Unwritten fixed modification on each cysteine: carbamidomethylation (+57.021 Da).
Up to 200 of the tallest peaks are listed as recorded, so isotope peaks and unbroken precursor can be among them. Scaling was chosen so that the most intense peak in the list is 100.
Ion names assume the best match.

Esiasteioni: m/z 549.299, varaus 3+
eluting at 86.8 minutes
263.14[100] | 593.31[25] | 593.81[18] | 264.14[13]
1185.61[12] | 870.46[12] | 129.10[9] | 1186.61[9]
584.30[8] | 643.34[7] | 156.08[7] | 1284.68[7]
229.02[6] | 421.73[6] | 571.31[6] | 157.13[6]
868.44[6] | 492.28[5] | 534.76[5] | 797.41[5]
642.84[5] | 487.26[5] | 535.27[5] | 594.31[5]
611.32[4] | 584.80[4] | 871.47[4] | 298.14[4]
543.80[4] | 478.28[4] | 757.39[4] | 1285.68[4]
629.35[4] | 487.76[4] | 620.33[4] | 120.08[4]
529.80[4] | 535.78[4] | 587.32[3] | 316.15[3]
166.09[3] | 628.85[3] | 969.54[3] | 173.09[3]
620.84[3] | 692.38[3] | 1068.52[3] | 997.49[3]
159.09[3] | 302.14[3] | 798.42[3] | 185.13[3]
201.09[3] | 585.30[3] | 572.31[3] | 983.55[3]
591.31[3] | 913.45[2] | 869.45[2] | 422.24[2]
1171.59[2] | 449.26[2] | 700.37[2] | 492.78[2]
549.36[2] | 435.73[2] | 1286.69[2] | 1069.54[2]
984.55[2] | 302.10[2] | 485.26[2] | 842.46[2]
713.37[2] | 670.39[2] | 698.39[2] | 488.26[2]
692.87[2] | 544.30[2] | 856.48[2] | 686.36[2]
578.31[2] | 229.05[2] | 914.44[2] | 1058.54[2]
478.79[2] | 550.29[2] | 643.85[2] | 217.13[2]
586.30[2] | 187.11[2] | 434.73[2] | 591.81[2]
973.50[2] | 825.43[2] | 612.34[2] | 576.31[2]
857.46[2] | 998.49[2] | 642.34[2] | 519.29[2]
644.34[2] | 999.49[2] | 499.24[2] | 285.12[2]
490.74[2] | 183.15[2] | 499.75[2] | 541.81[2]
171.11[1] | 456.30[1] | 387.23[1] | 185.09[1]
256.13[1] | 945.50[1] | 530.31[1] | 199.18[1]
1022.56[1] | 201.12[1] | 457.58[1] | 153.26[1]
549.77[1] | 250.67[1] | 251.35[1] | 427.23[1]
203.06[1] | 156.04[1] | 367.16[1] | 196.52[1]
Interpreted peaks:
y1 166.09
y2 263.14
y5 576.31
b2(2+) 129.10
b4 456.30
b5 571.31
b6 700.37
b7 757.39
b8 870.46
b8(2+) 435.73
b9 983.55
b9(2+) 492.28
b11 1185.61
b11(2+) 593.31
b12 1284.68
b12(2+) 642.84
b13(2+) 692.38
b8-NH3(2+) 427.23
b11-H2O(2+) 584.30
internal GL 171.11
internal LS 201.12
internal SD 203.06
internal LSD-H2O 298.14
internal DEG 302.10
internal SDV 302.14
internal LSD 316.15
immonium F 120.08
y2 13C 264.14
b9(2+) 13C 492.78
b11-H2O(2+) 13C 584.80
b11-H2O(2+) 13C2 585.30
b11(2+) 13C 593.81
b11(2+) 13C2 594.31
b12(2+) 13C 643.34
b12(2+) 13C2 643.85
b8 13C 871.47
b9 13C 984.55
b11 13C 1186.61
b12 13C 1285.68
b12 13C2 1286.69
Shortlist:
1) KKAQDEGLLSDVVPF [secure, 99%]
Modifications: none | Theoretical neutral mass: 1644.8723 Da | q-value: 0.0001 | Stretches of unproven order: A3-Q4
Probable co-eluting peptide: KVQRAVCMLSNTTAIAEAWARLDH (5+, m/z 549.08): y1 156.08, y5 611.32, y6 797.41, y7 868.44, y8 997.49, y9 1068.52

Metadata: The sample was taken from Homo sapiens. Sample details: material: frontal cortex; clinical group: Alzheimer's disease. The protease used was Lys-N. Instrument used: Orbitrap Eclipse. Fragmentation used: HCD.